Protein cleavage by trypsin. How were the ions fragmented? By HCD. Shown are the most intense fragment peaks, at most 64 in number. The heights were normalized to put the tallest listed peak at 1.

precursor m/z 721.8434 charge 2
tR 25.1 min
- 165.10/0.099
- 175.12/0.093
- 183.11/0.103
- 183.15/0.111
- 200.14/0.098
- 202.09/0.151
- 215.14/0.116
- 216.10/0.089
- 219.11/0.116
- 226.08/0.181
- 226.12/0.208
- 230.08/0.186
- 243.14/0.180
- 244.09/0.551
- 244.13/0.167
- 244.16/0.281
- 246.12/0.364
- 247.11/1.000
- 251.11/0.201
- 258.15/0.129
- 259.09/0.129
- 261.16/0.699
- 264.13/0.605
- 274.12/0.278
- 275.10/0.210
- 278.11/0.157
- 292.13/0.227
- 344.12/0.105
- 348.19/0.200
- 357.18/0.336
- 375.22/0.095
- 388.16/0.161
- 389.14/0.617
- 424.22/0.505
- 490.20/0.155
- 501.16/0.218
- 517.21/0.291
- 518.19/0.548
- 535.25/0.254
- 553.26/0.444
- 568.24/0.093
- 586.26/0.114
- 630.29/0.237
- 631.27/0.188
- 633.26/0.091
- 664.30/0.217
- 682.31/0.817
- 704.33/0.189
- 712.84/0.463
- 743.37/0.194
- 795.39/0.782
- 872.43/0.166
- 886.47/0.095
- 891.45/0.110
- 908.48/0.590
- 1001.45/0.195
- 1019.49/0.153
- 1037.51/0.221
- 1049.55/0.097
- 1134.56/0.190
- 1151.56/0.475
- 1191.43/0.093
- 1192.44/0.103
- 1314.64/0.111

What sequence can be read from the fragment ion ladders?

The precursor has m/z 721.8434 and charge 2+, which gives a neutral mass of 1441.672 Da.

Stepping through the y ions from the C-terminus, beginning from water plus a proton (19.018):
y2 261.16: +242.14 = possibly E + L/I, or K + N
y3 424.22: +163.06 = Y
y4 553.26: +129.04 = E
y5 682.31: +129.05 = E
y6 795.39: +113.08 = L/I
y7 908.48: +113.09 = L/I
y8 1037.51: +129.03 = E
y9 1151.56: +114.05 = N
y10 1314.64: +163.08 = Y
From the end of the y ladder to the whole peptide (MH+): 128.04 = Q

Partial sequence: QYNELLEEY(242.14 Da). Any L could be I.

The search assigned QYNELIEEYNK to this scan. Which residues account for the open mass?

NK weighs 242.138, for the gap of 242.14.
Whole peptide: calculated 1441.673 Da, measured 1441.672.

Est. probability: 0.99
Identified fragments: 682.31 = y5; 795.39 = y6; 261.16 = y2; 389.14 = b3-NH3; 264.13 = a2; 908.48 = y7; 244.09 = internal NE; 518.19 = b4-NH3; 424.22 = y3; 1151.56 = y9; 712.84 = p-H2O++; 553.26 = y4; 357.18 = internal NEL; 517.21 = b4-H2O; 274.12 = b2-H2O; 535.25 = internal IEEY; 630.29 = b5-H2O; 292.13 = b2; 1037.51 = y8; 664.30 = y5-H2O; 275.10 = b2-NH3; 1001.45 = b8-H2O; 743.37 = b6-H2O; 631.27 = b5-NH3; 226.08 = internal NE-H2O; 243.14 = internal EL; 244.13 = y2-NH3; 872.43 = b7-H2O; 388.16 = b3-H2O; 278.11 = internal YN; 259.09 = internal EE; 215.14 = internal EL-CO; 1314.64 = y10; 891.45 = y7-NH3; 216.10 = internal NE-CO